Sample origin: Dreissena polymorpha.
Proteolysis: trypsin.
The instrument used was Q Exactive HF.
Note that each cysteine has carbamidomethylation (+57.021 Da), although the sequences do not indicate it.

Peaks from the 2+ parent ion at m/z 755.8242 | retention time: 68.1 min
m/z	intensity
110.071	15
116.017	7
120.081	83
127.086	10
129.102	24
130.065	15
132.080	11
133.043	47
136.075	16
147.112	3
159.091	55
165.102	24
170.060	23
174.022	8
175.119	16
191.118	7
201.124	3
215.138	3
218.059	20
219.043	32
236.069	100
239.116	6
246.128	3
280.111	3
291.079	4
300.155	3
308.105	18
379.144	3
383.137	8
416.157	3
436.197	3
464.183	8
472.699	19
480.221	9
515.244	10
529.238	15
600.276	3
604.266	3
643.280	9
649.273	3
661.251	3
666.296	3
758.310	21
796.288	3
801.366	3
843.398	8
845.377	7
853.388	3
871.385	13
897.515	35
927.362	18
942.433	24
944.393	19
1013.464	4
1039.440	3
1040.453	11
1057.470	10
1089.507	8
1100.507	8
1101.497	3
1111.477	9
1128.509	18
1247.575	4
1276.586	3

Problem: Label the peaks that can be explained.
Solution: y2 +CG (236.069) | y3 +F (383.137) | b5 (529.238) | b6 +H (666.296) | b8 +YD (944.393) | b8++ (472.699) | b9 +I (1057.470) | b10 +A (1128.509) | y2-H2O (218.059) | a10 (1100.507) | FC-CO internal (280.111) | DIA internal (300.155) | FC internal (308.105) | AFC internal (379.144) | HYD internal (416.157) | PGSTH internal (480.221) | PGSTHY internal (643.280) | imm(H) (110.071) | imm(F) (120.081) | imm(C(cam)) (133.043) | imm(Y) (136.075) | imm(W) (159.091)

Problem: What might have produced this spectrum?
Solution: WPGSTHYDIAFCG (99%)

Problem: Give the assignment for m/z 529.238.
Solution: m/z 529.238 is assigned as b5, that is, the first 5 residues (WPGST), charge 1+.

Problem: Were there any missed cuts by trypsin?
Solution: It has none.

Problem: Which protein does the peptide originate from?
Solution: Thaumatin-like protein (DPMN_098697, A0A9D4LCL7), residues 229 to 241.

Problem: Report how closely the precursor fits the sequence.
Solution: Calculated m/z: 755.8246; error: -0.6 ppm.